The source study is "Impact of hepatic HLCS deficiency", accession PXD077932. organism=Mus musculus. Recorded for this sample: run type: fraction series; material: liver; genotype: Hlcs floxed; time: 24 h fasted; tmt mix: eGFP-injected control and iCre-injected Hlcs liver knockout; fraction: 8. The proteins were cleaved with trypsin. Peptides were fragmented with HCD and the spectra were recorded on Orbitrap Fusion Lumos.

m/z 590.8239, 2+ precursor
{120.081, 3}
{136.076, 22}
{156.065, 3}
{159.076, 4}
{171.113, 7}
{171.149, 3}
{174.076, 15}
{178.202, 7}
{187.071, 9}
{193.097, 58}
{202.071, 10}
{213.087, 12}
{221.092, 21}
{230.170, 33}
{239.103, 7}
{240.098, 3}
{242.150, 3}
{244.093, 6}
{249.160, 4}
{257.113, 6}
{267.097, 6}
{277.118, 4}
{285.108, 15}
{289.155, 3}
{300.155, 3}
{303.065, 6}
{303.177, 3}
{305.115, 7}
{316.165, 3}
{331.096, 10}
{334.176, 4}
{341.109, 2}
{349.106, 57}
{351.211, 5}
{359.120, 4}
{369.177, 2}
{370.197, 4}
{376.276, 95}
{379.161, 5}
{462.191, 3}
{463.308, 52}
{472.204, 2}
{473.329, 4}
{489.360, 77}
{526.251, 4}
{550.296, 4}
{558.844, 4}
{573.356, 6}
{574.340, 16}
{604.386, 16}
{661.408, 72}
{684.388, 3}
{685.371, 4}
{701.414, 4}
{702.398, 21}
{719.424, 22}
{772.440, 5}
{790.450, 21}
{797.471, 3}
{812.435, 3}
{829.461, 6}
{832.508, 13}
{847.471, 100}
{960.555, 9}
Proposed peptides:
* GYIGEGDIK(tmt) 0.99
Modified residues: a TMT 6/10/11-plex tag on K9; Formula: C50[13C]4H86N11[15N]O17; Theoretical neutral mass: 1179.6338 Da; Precursor error: -0.5 ppm; Cleavages seen: 7 of 8; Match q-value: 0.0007; Source protein: Acyl-coenzyme A thioesterase 8 (Acot8, P58137)
Peak identities: 136.076 -> imm(Y) | 159.076 -> int GE-28 | 171.113 -> int IG | 187.071 -> int GE | 193.097 -> a2 | 221.092 -> b2 | 230.170 -> tag ion | 244.093 -> int GEG | 300.155 -> int IGE | 316.165 -> b3-18 | 334.176 -> b3 | 359.120 -> int GEGD | 376.276 -> y1 | 489.360 -> y2 | 604.386 -> y3 | 661.408 -> y4 | 772.440 -> y5-18 | 790.450 -> y5 | 829.461 -> y6-18 | 847.471 -> y6 | 960.555 -> y7